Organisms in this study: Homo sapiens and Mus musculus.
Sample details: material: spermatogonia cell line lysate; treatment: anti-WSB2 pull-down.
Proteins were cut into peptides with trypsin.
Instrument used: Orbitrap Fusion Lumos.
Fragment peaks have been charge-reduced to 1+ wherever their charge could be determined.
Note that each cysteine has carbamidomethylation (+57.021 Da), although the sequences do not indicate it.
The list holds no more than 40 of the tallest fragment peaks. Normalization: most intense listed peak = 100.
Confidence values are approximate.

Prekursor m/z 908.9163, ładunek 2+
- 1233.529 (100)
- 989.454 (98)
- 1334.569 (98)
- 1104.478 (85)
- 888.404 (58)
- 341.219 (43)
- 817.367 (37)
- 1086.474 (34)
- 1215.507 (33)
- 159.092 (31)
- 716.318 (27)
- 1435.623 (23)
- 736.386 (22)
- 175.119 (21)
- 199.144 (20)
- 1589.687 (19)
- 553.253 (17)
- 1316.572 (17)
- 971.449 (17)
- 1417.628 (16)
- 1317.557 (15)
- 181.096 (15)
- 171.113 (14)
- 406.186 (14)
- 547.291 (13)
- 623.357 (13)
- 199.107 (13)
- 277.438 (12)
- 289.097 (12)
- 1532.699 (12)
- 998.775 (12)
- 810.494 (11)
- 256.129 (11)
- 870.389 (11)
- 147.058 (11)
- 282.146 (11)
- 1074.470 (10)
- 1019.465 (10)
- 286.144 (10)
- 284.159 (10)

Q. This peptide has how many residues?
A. Length: 15 residues.

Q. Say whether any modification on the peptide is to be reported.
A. The answer is no.

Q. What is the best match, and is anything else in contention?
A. NNLKNEDTATYFCAR
Est. probability: 0.98

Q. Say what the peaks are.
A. y1 (175.119) | y3 (406.186) | y4 (553.253) | y5 (716.318) | y6 (817.367) | y7 (888.404) | y8 (989.454) | y9 (1104.478) | y10 (1233.529) | y7-H2O (870.389) | y8-H2O (971.449) | y9-H2O (1086.474) | y10-H2O (1215.507)

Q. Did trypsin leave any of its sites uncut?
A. 1; cleavage was missed after K4.

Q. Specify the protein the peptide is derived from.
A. Anti-CEA 79 single chain Fv (Q921A6, Mus musculus), residues 84 to 98; it is shared, with other genes numbering 3.

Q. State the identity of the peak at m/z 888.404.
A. The annotation at m/z 888.404 is y7, which stands for the last 7 residues (ATYFCAR), charge 1+.